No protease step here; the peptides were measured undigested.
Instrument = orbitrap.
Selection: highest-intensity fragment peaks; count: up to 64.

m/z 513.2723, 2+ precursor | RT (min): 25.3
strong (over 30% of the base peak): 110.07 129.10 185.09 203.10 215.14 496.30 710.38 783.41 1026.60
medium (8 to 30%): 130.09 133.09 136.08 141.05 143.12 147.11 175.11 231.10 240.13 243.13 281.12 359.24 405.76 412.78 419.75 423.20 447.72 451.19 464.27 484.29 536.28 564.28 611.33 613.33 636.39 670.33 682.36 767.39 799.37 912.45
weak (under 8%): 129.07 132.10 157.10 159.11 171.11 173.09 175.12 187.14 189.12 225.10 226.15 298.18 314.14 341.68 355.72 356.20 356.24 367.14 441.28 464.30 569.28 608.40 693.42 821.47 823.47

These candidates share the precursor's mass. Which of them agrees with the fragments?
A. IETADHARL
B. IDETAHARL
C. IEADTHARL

A = IETADHARL. Totals of matched b and y ions: 10 for A, 5 for B and 7 for C.

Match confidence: confident
Assigned peaks: 783.41 [y7]; 496.30 [y4]; 110.07 [H immonium]; 215.14 [a2]; 912.45 [y8]; 243.13 [b2]; 682.36 [y6]; 611.33 [y5]; 447.72 [b8(2+)]; 359.24 [y3]; 132.10 [y1]; 341.68 [y6(2+)]